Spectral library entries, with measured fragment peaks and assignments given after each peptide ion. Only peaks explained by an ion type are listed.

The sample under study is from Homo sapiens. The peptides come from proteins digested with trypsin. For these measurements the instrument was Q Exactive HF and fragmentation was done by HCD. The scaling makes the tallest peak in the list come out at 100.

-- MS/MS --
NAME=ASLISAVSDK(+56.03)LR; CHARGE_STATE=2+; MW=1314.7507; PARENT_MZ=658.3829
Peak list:
* 131.081:2 a2
* 159.077:5 b2
* 173.128:3 int. SL-CO
* 175.119:11 y1
* 183.114:1 int. SL-H2O
* 199.181:7 int. LI-CO
* 201.123:5 int. SL
* 227.176:3 int. LI
* 254.150:58 b3-H2O
* 270.218:3 int. K(+56.03)L-CO
* 272.161:19 b3
* 288.203:2 y2
* 296.198:1 int. SLI-H2O
* 298.213:1 int. K(+56.03)L
* 314.207:2 int. SLI
* 357.251:7 a4
* 385.243:4 b4
* 387.187:2 int. SDK(+56.03)
* 454.267:2 b5-H2O
* 472.330:9 y3
* 525.305:2 b6-H2O
* 587.353:7 y4
* 674.385:34 y5
* 773.453:28 y6
* 844.489:29 y7
* 913.515:4 y8-H2O
* 931.522:100 y8
* 1044.607:20 y9
* 1157.690:2 y10
Probability: 90%

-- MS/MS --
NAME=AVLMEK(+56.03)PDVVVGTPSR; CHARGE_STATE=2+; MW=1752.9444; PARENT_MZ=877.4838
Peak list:
* 143.119:6 a2
* 171.113:11 b2
* 175.120:9 y1
* 217.138:3 int. LM-CO
* 245.132:3 int. LM
* 261.092:3 int. ME
* 284.198:21 b3
* 296.162:3 int. EK(+56.03)-H2O
* 314.173:5 int. EK(+56.03)
* 355.234:3 int. VVVG
* 359.205:11 y3
* 374.176:3 int. LME
* 411.225:2 int. EK(+56.03)P
* 415.237:3 b4
* 427.202:4 int. MEK(+56.03)-H2O
* 445.214:12 int. MEK(+56.03)
* 499.261:2 y5-H2O
* 517.274:12 y5
* 544.280:5 b5
* 605.844:6 y11²⁺
* 616.344:10 y6
* 715.414:8 y7
* 728.405:4 b6
* 814.487:10 y8
* 929.503:4 y9
* 1008.549:2 y10-H2O
* 1009.539:2 y10-NH3
* 1026.562:100 y10
* 1210.682:18 y11
* 1339.729:17 y12
* 1470.780:9 y13
* 1583.855:3 y14
Probability: 90%